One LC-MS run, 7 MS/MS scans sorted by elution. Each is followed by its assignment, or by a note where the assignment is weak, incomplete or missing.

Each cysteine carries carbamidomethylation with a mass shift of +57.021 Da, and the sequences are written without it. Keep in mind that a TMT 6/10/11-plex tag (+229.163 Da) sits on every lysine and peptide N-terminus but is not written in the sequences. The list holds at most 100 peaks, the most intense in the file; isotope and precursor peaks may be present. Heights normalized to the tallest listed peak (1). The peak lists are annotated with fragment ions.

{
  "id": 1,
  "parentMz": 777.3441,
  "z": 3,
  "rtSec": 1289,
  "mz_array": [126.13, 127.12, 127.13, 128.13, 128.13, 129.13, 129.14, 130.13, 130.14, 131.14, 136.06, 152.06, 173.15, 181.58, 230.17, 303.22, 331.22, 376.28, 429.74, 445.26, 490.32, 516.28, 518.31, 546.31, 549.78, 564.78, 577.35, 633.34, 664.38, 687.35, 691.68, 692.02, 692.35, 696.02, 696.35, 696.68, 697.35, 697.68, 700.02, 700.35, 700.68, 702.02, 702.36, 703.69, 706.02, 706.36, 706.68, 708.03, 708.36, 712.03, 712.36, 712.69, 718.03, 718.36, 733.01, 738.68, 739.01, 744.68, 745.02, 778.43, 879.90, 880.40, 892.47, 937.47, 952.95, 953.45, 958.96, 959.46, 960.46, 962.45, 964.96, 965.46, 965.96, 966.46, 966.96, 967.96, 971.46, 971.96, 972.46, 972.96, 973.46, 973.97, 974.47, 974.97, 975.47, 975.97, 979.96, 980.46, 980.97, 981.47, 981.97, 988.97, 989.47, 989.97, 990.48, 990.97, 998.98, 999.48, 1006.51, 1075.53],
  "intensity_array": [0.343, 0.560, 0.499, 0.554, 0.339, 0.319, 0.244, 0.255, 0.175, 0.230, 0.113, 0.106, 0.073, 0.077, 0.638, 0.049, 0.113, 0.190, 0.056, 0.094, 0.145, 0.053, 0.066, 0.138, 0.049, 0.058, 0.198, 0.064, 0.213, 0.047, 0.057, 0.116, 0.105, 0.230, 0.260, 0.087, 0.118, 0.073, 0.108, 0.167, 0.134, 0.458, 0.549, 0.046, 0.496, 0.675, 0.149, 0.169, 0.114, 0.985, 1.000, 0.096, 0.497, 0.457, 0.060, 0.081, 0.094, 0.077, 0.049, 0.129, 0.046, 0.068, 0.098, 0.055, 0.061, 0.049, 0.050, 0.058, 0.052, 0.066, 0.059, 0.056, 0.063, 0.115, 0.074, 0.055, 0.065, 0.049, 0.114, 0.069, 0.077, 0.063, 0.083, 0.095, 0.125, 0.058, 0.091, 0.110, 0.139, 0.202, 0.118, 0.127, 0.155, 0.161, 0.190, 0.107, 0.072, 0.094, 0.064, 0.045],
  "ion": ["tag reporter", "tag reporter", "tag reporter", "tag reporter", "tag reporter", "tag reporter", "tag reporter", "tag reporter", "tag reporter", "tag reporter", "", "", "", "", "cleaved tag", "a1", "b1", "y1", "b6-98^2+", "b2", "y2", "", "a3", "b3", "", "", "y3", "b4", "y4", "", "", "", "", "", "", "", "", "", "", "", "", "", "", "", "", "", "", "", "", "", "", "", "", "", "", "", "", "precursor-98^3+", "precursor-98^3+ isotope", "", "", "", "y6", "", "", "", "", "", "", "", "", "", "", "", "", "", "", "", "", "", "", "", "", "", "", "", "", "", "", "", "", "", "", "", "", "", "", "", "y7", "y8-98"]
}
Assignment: TNTSS(+79.97)RNSS(+79.97)NNNSSNK
Conf.: 80%
Runners-up: TNTSS(+79.97)RNS(+79.97)SNNNSSNK 10%; TNTS(+79.97)SRNSS(+79.97)NNNSSNK 5%

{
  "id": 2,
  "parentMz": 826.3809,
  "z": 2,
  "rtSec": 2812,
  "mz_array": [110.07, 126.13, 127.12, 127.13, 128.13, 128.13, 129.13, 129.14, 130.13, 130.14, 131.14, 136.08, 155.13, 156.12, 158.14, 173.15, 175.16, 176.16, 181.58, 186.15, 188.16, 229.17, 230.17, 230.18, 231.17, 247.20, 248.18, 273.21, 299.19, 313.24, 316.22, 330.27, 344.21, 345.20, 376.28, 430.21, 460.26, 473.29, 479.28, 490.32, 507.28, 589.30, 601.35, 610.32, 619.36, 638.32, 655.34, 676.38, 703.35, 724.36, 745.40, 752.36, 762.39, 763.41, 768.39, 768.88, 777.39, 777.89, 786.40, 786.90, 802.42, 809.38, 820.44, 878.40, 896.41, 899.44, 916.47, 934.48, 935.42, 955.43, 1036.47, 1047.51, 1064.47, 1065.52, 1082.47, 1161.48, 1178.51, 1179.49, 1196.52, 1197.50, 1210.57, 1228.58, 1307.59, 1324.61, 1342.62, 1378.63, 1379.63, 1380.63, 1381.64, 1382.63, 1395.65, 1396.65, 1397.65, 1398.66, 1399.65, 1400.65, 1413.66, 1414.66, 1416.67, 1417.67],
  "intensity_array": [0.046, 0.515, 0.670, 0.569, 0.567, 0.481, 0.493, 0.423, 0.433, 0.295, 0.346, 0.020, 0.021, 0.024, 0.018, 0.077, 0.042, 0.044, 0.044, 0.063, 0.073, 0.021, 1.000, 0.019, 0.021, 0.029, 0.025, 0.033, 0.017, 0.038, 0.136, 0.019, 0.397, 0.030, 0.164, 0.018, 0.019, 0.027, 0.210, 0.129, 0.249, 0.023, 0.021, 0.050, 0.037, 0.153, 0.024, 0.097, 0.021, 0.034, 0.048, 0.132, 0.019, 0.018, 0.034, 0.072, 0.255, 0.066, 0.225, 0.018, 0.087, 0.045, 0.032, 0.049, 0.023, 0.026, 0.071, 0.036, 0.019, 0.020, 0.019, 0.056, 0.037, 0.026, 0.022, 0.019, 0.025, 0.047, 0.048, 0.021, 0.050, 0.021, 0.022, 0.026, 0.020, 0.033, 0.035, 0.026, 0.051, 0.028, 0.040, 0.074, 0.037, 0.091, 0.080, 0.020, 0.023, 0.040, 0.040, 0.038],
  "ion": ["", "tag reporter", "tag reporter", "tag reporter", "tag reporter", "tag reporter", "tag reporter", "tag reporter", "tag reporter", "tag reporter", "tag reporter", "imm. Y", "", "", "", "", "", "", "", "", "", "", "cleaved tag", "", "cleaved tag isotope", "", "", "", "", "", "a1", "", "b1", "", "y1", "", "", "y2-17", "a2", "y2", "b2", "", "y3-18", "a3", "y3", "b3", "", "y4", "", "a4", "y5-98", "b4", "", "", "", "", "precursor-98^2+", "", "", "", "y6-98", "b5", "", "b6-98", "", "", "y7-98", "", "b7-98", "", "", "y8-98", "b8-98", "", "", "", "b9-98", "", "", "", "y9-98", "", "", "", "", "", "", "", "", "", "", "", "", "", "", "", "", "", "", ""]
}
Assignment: NYMNGS(+79.97)GENK
Conf.: 99%
Chemical formula: C60[13C]8H109N16[15N]2O25PS

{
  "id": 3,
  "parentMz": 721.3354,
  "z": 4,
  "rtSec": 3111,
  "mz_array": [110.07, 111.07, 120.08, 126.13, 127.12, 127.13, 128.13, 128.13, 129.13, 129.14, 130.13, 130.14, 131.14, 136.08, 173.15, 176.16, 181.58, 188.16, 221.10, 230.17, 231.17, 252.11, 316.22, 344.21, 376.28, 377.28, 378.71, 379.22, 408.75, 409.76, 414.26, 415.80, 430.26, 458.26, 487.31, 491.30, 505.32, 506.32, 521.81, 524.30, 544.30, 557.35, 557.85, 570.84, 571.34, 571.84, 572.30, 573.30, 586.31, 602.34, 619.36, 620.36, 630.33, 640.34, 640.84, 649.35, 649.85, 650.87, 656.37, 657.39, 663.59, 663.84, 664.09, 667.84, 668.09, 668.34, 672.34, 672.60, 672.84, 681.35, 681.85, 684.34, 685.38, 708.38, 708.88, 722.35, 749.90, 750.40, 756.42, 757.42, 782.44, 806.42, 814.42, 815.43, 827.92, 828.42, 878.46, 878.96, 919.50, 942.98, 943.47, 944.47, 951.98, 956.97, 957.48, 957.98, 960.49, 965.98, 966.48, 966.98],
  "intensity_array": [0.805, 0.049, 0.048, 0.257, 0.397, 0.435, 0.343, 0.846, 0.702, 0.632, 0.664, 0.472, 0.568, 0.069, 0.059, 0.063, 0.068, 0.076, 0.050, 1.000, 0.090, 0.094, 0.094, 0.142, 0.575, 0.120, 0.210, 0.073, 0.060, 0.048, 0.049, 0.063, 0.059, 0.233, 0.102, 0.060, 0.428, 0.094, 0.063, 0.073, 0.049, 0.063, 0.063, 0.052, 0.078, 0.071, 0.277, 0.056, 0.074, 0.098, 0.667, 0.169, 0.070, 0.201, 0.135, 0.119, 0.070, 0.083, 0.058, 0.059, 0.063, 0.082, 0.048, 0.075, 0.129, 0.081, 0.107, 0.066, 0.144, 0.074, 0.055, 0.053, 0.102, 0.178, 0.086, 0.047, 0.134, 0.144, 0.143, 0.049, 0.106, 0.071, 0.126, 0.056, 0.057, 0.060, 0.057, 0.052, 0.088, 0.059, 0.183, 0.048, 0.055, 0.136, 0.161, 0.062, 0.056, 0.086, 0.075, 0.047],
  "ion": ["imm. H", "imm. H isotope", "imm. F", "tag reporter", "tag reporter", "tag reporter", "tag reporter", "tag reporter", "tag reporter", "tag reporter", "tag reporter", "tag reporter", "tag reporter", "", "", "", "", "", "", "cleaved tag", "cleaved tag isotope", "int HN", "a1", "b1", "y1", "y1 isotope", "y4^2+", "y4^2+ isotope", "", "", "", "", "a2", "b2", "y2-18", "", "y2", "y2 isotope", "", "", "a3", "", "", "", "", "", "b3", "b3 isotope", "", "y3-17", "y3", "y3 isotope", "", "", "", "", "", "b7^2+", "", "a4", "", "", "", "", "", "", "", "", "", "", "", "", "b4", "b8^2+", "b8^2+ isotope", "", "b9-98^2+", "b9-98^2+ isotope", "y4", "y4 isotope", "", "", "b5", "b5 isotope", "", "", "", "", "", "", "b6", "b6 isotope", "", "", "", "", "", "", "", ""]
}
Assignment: NNNIEEKDT(+79.97)SS(+79.97)FEHNEK
Conf.: 65%
Runners-up: NNNIEEKDT(+79.97)S(+79.97)SFEHNEK 25%; NNNIEEKDTS(+79.97)S(+79.97)FEHNEK 5%

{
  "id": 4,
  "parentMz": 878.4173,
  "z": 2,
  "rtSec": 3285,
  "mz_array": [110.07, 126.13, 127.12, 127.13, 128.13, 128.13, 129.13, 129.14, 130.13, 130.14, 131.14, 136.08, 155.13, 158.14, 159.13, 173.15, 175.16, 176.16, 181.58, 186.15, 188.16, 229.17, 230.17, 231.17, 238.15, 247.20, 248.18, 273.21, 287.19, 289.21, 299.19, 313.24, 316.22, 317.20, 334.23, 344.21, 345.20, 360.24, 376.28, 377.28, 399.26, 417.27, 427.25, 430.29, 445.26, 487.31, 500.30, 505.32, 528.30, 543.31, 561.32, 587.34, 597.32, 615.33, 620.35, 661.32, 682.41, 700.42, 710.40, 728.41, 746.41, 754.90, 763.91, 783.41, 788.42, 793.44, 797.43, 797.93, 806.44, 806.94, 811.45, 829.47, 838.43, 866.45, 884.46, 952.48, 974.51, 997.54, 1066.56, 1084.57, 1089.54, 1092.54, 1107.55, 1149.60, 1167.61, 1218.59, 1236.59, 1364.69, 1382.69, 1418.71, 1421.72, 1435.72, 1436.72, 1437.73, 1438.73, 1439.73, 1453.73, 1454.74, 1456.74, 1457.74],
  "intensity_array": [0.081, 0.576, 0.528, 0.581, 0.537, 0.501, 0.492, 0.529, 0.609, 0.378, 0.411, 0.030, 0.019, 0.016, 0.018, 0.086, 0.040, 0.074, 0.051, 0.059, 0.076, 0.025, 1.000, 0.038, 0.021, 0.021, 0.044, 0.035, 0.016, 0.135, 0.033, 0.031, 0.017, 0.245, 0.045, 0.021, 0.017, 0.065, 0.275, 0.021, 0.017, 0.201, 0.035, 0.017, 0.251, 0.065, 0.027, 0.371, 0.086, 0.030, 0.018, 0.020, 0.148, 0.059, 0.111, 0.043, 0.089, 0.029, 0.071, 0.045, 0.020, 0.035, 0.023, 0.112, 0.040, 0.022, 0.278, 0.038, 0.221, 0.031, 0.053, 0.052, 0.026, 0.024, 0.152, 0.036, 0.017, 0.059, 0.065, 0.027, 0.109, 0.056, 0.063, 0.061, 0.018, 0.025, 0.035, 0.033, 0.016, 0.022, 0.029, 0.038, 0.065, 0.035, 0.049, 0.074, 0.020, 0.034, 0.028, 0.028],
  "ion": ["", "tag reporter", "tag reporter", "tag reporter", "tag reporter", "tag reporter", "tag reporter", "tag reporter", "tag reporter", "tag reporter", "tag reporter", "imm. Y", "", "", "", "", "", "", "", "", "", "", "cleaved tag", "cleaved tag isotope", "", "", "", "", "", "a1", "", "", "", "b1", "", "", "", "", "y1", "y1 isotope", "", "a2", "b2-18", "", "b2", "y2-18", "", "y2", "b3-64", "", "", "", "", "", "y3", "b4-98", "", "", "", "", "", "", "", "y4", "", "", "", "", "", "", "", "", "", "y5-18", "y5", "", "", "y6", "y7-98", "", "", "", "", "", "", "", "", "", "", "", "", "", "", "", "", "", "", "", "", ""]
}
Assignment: SQM(+15.99)S(+79.97)ITYDEK
Conf.: 98%
Chemical formula: C66[13C]8H121N14[15N]2O28PS

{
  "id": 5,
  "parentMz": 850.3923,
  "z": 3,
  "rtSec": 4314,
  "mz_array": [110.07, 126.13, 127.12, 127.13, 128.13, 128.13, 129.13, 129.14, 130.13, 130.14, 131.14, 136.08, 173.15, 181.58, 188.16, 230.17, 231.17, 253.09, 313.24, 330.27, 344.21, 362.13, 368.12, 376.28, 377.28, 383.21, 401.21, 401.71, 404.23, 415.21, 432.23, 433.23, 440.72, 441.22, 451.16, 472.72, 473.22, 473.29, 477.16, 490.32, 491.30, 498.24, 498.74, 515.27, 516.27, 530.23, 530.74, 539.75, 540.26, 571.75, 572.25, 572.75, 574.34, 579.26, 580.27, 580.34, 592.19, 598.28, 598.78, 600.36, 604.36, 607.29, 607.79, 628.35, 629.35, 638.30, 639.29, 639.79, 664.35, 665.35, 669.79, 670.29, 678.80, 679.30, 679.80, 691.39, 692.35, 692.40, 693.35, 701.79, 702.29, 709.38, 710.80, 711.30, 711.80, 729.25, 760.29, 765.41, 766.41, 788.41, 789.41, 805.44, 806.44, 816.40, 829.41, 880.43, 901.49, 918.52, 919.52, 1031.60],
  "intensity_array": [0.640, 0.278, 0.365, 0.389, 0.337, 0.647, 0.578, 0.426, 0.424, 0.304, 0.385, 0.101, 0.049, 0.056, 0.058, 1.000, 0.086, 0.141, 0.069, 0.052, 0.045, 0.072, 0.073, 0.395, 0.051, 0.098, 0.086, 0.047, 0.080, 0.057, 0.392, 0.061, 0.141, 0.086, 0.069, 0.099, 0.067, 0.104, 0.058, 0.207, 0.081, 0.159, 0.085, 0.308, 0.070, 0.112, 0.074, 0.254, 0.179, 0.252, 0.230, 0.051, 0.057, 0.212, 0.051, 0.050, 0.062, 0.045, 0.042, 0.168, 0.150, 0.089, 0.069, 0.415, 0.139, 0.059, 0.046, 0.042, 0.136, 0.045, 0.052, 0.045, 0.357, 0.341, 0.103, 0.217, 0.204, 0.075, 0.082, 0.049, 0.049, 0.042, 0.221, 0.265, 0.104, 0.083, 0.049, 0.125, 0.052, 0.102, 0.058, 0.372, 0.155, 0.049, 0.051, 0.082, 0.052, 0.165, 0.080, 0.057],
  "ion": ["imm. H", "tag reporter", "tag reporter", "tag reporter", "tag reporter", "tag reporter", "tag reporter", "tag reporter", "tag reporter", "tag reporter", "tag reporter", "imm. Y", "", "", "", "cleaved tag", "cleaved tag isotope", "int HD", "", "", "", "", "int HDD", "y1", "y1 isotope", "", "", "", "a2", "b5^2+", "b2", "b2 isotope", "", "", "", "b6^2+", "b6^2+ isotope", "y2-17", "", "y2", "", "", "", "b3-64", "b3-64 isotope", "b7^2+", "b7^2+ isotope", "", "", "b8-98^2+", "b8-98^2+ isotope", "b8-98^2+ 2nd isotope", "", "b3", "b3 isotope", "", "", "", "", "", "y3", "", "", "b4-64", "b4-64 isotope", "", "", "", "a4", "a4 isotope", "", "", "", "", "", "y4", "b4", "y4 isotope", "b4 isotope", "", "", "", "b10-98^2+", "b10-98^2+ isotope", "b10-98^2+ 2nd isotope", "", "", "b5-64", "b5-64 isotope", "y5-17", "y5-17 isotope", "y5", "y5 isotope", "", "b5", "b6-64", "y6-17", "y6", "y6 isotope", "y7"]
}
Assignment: SDM(+15.99)IHDDT(+79.97)YDIINSNNK
Conf.: 99%
Chemical formula: C98[13C]8H168N25[15N]2O41PS

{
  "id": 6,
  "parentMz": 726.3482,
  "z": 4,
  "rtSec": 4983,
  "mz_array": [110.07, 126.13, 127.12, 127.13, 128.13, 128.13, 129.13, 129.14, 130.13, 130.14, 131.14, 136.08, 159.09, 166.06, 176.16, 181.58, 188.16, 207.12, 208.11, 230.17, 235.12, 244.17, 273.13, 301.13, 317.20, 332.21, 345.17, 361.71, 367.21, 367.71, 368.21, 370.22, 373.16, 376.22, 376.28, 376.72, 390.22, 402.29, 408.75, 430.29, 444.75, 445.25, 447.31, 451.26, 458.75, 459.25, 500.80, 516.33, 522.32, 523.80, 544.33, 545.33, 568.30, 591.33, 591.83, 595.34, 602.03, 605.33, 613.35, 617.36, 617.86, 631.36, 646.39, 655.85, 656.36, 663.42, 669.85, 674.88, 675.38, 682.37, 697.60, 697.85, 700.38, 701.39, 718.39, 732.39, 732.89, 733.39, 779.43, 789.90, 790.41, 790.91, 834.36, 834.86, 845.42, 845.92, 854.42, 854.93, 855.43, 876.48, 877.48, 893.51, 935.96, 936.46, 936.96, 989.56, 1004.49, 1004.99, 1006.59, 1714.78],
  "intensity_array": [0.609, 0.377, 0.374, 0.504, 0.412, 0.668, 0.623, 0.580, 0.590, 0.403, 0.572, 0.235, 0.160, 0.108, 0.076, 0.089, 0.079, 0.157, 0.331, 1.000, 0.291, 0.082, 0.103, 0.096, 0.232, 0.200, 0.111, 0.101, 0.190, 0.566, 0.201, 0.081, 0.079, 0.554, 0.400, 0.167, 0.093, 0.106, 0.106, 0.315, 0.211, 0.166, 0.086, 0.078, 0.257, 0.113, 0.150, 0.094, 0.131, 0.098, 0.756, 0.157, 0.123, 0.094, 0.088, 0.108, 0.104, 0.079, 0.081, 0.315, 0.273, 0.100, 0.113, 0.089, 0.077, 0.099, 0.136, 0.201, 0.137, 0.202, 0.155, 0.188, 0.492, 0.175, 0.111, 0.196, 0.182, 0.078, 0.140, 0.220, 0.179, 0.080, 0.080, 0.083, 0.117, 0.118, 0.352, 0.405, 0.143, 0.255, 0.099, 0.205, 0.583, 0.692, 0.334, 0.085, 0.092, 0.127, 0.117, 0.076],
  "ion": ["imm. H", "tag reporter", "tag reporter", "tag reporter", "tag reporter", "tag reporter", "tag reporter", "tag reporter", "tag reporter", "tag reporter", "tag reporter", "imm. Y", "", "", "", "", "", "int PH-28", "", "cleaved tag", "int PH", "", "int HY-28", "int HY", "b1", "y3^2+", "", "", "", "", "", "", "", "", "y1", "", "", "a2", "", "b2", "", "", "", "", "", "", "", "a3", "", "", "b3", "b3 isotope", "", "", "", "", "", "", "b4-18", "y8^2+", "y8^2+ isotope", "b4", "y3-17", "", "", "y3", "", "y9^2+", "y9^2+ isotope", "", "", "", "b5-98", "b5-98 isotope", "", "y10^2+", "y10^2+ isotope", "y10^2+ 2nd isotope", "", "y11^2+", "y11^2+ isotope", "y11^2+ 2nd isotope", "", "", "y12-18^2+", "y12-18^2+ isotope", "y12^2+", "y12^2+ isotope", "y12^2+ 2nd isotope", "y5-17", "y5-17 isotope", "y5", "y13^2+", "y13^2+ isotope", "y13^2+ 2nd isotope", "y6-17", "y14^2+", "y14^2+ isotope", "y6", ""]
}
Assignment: SINSS(+79.97)PHYEDDDNLITEMRK
Conf.: 95%
Chemical formula: C114[13C]8H195N30[15N]2O45PS

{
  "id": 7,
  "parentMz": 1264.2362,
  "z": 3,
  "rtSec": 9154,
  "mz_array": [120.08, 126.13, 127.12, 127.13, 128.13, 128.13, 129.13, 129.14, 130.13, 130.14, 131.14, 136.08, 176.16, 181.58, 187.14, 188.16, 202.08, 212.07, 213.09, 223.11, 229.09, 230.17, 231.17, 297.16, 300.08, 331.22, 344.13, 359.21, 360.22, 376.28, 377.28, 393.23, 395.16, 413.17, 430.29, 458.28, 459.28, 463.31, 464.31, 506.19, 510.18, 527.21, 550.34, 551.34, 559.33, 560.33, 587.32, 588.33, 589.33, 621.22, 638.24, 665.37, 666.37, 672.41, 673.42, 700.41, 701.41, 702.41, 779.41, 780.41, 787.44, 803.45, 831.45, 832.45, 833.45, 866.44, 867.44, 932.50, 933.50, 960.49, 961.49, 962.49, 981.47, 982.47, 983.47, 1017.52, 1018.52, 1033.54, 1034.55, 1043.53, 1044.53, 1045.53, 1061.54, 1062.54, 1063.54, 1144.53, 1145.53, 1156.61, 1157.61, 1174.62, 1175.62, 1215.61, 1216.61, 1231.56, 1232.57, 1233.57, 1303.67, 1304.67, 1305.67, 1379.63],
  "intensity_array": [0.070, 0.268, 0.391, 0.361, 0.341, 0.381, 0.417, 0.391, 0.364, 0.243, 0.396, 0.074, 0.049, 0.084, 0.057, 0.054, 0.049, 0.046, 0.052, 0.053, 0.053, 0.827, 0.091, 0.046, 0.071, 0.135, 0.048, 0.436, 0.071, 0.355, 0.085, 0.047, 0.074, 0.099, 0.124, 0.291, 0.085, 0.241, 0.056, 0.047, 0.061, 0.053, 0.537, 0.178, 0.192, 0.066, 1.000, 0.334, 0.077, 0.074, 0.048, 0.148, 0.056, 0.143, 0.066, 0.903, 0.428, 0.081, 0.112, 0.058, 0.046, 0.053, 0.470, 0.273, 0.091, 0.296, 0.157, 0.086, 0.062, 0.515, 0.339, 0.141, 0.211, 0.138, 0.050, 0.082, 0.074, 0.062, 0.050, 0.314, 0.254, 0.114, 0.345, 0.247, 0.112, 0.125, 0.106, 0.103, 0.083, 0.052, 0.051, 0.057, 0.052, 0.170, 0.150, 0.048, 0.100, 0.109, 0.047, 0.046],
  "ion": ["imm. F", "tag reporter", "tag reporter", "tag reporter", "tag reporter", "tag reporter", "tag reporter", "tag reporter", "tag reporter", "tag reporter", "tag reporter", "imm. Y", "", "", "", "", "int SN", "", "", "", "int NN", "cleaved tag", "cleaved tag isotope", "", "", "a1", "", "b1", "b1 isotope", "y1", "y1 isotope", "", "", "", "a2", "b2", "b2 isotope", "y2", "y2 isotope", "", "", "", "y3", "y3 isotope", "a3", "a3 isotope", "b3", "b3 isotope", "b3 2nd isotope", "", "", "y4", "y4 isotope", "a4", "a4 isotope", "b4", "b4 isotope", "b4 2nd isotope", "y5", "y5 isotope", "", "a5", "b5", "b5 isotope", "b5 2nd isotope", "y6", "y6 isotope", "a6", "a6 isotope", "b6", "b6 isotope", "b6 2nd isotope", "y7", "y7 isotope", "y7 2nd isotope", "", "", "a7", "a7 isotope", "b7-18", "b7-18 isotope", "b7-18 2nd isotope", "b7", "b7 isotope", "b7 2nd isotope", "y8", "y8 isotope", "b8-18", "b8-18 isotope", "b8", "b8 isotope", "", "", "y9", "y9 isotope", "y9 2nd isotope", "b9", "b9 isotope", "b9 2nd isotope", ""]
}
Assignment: EVELMETIENLS(+79.97)DDIGSNNFSYDSNDSSK
Conf.: 55%
Runners-up: EVELMETIENLSDDIGS(+79.97)NNFSYDSNDSSK 40%

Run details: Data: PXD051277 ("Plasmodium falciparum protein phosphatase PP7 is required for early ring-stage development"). Source organism: Plasmodium falciparum 3D7. Sample details: strain: 3D7 DiCre PP7-HA:loxP; material: schizonts (saponin-lysed parasite pellet); medium: RPMI 1640 with Albumax II in human erythrocytes; extract: SMOAC phosphopeptide enrichment, basic reversed-phase fractionation; tmt channels: vehicle (DMSO) vs rapamycin-induced PP7 disruption, 5 each; fraction: fraction 4. Proteins were subjected to digestion with trypsin. Fragmentation was carried out by HCD, with Orbitrap Eclipse as the instrument.